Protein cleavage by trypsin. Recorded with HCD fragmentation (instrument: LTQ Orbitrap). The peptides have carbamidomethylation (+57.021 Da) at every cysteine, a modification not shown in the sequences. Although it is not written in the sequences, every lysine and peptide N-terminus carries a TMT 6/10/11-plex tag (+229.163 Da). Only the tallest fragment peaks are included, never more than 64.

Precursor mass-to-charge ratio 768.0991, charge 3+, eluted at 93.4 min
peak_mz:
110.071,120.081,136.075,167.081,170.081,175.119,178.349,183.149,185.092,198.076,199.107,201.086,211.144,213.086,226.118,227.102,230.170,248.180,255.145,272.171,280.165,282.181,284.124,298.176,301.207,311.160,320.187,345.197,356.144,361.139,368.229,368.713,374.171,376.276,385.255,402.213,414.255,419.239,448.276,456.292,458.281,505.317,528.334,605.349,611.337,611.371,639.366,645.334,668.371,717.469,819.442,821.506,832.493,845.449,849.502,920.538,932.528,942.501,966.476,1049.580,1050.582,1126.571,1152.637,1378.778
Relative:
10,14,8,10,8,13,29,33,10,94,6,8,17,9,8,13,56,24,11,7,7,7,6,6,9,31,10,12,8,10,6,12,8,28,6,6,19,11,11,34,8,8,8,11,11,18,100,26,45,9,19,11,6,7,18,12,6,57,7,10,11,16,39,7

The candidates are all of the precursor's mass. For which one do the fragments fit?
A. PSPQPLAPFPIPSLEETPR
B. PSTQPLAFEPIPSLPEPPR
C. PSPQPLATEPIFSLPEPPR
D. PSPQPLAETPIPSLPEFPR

Chosen: D (PSPQPLAETPIPSLPEFPR).

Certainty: 90%
Fragment annotation:
  120.081 immonium F
  175.119 y1+
  230.170 intact tag
  255.145 y2-NH3+
  272.171 y2+
  280.165 internal-IPS-H2O
  282.181 internal-PLA
  298.176 internal-IPS
  374.171 internal-PEF
  402.213 y3-NH3+
  414.255 b2+
  419.239 y3+
  611.371 a4+
  639.366 b4+
  645.334 y5+
  821.506 a6+
  845.449 y7+
  849.502 b6+
  920.538 b7+
  942.501 y8+
  1049.580 b8+
  1050.582 b8+ 13C
  1152.637 y10+